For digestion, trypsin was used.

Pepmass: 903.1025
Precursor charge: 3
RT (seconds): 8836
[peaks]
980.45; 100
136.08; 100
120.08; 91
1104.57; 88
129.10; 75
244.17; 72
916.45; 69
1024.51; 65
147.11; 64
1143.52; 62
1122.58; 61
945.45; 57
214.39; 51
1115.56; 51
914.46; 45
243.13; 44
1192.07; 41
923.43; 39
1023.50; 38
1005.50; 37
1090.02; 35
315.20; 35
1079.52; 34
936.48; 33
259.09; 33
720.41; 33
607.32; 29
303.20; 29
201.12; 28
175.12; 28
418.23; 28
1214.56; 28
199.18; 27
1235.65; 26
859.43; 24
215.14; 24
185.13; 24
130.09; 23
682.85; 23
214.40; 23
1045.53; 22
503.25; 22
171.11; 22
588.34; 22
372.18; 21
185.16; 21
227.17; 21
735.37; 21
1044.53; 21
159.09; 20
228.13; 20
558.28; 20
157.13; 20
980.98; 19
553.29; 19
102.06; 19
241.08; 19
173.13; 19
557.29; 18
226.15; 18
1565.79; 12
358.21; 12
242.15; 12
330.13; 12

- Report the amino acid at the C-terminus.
  Lysine (K).

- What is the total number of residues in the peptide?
  25 residues long.

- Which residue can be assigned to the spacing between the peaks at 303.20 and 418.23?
  Gap: 115.03 | Match: aspartate (D) | Residue mass: 115.03

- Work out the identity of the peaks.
  y1 +K: 147.11
y3 +GV: 303.20
y4 +D: 418.23
y6 +GL: 588.34
y7 +M(+15.99): 735.37
y9 +GM: 923.43
y10 +G: 980.45
y11 +Y: 1143.52
y12 +A: 1214.56
b5: 607.32
b6 +I: 720.41
b8 +TD: 936.48
b9 +S: 1023.50
b10 +V: 1122.58
b11 +I: 1235.65
b12++ +E: 682.85
y1-H2O: 129.10
y1-NH3: 130.09
y9-CH4SO: 859.43
y10-CH4SO: 916.45
y11-CH4SO: 1079.52
b9-H2O: 1005.50
b9-H2O++: 503.25
b10-H2O: 1104.57
a1: 102.06
internal GL: 171.11
internal LI-CO: 199.18
internal IT: 215.14
internal LI: 227.17
internal NI: 228.13
internal EE-H2O: 241.08
internal IE: 243.13
internal EE: 259.09
internal EEA: 330.13
internal IEE: 372.18
imm Y: 136.08

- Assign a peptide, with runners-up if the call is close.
  ENIHLITDSVIEEAYGGMM(+15.99)GLDGVK
Est. probability: 95%
Other candidates: none found

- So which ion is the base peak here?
  The peak at m/z 980.45 is the ion y10, which here means the last 10 residues (GGMMGLDGVK), charge 1+.

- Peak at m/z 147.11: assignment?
  The ion y1 gives the peak at m/z 147.11; it corresponds to the last residue (K), charge 1+.

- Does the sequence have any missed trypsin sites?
  Missed sites: 0.

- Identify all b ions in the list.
  b5, b6, b8, b9, b10, b11 and b12.